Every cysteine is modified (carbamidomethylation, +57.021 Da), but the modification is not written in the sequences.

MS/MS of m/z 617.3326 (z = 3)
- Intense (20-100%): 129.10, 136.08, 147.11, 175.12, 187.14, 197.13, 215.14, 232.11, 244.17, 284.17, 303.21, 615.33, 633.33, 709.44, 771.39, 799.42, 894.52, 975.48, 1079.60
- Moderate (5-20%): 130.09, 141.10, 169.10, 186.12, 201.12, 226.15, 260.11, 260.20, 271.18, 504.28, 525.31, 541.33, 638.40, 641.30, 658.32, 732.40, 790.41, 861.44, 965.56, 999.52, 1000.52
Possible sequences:
1. (carb)-VKGGTDGINAGQALLQHK (confidence 0.60)
2. VK(carb)GGTDGINAGQALLQHK (confidence 0.30)
Protein match: Vacuolar proton pump subunit B (DPMN_165853, A0A9D4EXM6)
Residues: 7-24
Organism: Dreissena polymorpha
Precursor neutral mass: 1848.976 Da
Ion assignments for the first candidate: 147.11 [y1] | 284.17 [y2] | 525.31 [y4] | 638.40 [y5] | 709.44 [y6] | 894.52 [y8] | 965.56 [y9] | 1079.60 [y10] | 790.41 [y16²⁺] | 271.18 [b2] | 658.32 [b7] | 771.39 [b8] | 129.10 [y1-H2O] | 130.09 [y1-NH3] | 641.30 [b7-NH3]

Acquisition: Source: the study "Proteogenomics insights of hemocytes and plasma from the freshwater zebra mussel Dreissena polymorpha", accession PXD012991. This one is from Dreissena polymorpha. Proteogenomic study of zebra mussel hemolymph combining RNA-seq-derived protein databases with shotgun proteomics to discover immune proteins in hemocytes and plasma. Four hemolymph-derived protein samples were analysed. For digestion, trypsin was used. Instrument used: Q Exactive.